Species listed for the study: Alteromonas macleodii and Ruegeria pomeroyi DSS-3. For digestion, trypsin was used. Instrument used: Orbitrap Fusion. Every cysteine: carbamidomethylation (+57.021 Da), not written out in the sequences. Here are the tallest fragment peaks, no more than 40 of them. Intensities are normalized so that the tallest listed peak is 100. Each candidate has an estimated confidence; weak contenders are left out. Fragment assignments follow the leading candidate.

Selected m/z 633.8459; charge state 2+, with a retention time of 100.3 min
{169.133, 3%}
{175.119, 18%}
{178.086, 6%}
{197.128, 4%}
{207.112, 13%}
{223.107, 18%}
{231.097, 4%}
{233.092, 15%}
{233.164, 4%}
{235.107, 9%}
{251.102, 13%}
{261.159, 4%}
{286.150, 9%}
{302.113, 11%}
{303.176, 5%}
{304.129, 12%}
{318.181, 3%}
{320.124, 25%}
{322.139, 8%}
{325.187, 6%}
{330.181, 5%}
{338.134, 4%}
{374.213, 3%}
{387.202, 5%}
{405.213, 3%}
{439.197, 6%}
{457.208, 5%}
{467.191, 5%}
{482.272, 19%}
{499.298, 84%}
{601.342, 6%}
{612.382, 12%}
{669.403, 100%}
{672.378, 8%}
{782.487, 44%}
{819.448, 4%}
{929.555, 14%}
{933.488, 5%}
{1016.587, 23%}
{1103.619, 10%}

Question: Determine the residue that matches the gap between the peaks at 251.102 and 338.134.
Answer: Difference 87.032, in line with serine (S) (residue mass 87.032).

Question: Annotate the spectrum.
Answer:
y1 +R: 175.119
y2 +Q: 303.176
y4 +PV: 499.298
y5 +I: 612.382
y6 +G: 669.403
y7 +L: 782.487
y8 +F: 929.555
y9 +S: 1016.587
y10 +S: 1103.619
b2 +YS: 251.102
b3 +S: 338.134
y2-NH3: 286.150
y4-NH3: 482.272
b2-H2O: 233.092
b3-H2O: 320.124
b4-H2O: 467.191
a2: 223.107
PV-CO internal: 169.133
PV internal: 197.128
SF-CO internal: 207.112
FL-CO internal: 233.164
SF internal: 235.107
FL internal: 261.159
SSF-H2O internal: 304.129
FLG internal: 318.181
SSF internal: 322.139
PVQ internal: 325.187
SFLG internal: 405.213

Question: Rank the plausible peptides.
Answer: YSSFLGIPVQR [high, 99%]

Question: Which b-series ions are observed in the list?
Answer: b2 and b3.

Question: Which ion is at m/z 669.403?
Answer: The m/z 669.403 peak is y6, meaning the last 6 residues (GIPVQR), charge 1+.

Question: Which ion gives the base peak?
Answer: m/z 669.403 is y6: the last 6 residues (GIPVQR), charge 1+.